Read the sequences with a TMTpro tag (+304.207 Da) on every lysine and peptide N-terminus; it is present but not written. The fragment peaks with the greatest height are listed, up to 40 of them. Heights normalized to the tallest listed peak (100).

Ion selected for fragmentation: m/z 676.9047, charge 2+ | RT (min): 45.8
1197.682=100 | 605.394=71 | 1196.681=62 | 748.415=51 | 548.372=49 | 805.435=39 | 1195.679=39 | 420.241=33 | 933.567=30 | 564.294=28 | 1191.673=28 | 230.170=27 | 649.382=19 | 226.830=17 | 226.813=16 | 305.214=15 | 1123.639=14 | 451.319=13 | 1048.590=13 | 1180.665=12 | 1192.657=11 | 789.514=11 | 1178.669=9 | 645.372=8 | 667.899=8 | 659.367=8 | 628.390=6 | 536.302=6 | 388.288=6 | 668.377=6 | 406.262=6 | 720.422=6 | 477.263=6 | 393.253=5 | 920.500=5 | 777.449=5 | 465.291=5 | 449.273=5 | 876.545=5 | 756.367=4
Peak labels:
451.319	y1 +K
548.372	y2 +P
605.394	y3 +G
789.514	y5 +LA
876.545	y6 +S
933.567	y7 +G
420.241	b1 +D
477.263	b2 +G
564.294	b3 +S
748.415	b5 +LA
805.435	b6 +G
659.367	b4-H2O
536.302	a3
720.422	a5
667.899	precursor-H2O(2+)
305.214	whole tag
Matches:
1) DGSLAGPK	very strong
PTMs: only the fixed ones
Elemental formula: C47[13C]14H103N11[15N]4O18
Precursor error: -0.6 ppm
Share of listed intensity explained: 47%
Bonds covered: 6 of 7
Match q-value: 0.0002
Observed mass: 1351.795 Da
Residues the ladder does not order: L4-A5

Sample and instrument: Digestion enzyme: trypsin. The mass spectrometer used for acquisition was Orbitrap Fusion Lumos.